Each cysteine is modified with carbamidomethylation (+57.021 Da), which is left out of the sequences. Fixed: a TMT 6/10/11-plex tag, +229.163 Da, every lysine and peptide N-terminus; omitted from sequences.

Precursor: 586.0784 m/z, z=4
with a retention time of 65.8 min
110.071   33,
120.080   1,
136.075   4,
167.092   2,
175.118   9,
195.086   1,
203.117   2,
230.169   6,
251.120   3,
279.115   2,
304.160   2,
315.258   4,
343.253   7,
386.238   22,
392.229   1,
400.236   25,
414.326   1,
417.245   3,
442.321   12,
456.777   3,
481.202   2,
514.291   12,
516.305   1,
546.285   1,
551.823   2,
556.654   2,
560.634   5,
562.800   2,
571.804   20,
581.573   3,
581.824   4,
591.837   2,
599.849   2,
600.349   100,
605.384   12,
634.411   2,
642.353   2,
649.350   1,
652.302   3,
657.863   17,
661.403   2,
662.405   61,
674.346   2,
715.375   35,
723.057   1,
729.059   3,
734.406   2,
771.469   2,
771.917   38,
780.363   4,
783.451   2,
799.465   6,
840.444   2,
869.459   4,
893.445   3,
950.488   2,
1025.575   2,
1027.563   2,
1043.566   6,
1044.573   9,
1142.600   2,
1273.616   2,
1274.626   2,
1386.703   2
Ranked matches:
  IVYGHLDDPAKQEIER (99%)
Mods: only the fixed ones
Calculated mass: 2340.2843 Da
Backbone bonds with an ion: 15 of 15
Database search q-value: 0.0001
Protein's organism: Felis catus
Neutral mass: 2340.284 Da
Order taken from the database: none
Ions assigned: 110.071 is immonium H; 136.075 is immonium Y; 167.092 is internal GH-CO; 175.118 is y1; 195.086 is internal GH; 230.169 is whole tag; 304.160 is y2; 315.258 is a1; 343.253 is b1; 400.236 is b5^2; 414.326 is a2; 417.245 is y3; 442.321 is b2; 456.777 is b6^2; 481.202 is internal HLDD; 514.291 is b7^2; 516.305 is y6^2; 546.285 is y4; 551.823 is y7^2; 556.654 is b11^3; 560.634 is y12^3; 562.800 is b8-H2O^2; 571.804 is b8^2; 581.573 is parent-H2O^4; 581.824 is parent-NH3^4; 591.837 is y8-NH3^2; 600.349 is y8^2; 605.384 is b3; 634.411 is a4; 642.353 is b13^3; 649.350 is y9-NH3^2; 657.863 is y9^2; 662.405 is b4; 674.346 is y5; 715.375 is y10^2; 723.057 is b15^3; 771.469 is a5; 771.917 is y11^2; 783.451 is internal PAKQE; 799.465 is b5; 840.444 is y12^2; 950.488 is y14^2; 1142.600 is b8

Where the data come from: Species: Felis catus. Experimental condition: material: kidney cortex. Protein cleavage by trypsin. Instrument for these spectra: Orbitrap Fusion Lumos.